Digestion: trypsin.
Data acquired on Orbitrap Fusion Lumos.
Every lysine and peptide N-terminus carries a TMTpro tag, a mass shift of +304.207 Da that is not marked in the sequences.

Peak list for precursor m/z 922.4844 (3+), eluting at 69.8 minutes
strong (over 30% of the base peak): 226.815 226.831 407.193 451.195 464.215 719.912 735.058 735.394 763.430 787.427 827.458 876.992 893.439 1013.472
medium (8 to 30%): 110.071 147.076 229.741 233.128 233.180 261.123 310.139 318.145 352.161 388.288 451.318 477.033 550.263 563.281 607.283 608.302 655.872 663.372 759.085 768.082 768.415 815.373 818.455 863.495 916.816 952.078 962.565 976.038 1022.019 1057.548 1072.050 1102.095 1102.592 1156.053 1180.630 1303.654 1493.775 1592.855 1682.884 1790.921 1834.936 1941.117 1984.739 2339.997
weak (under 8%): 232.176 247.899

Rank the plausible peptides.
GMDVADKISQVPTHDVGPYQ (0.99)

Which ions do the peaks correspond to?
110.071 [imm. H], 147.076 [y1], 233.128 [int(PY-CO)], 261.123 [int(PY)], 310.139 [y2], 318.145 [int(GPY)], 352.161 [int(HDV)], 407.193 [y3], 451.195 [int(PTHD)], 464.215 [y4], 550.263 [int(PTHDV)], 563.281 [y5], 607.283 [int(PTHDVG)], 608.302 [b3], 663.372 [b7++], 719.912 [b8++], 763.430 [b9++], 815.373 [y7], 818.455 [b10-H2O++], 827.458 [b10++], 876.992 [b11++], 893.439 [b6], 916.816 [precursor-NH3+++], 976.038 [b13++], 1013.472 [y9], 1102.095 [b15++]

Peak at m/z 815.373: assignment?
Identity of m/z 815.373: y7 - the last 7 residues (HDVGPYQ), charge 1+.

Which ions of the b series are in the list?
b3, b6, b7, b8, b9, b10, b11, b13 and b15.

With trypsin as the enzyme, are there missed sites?
The missed-cleavage count is 1, with no cut after K7.

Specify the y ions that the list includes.
y1, y2, y3, y4, y5, y7 and y9.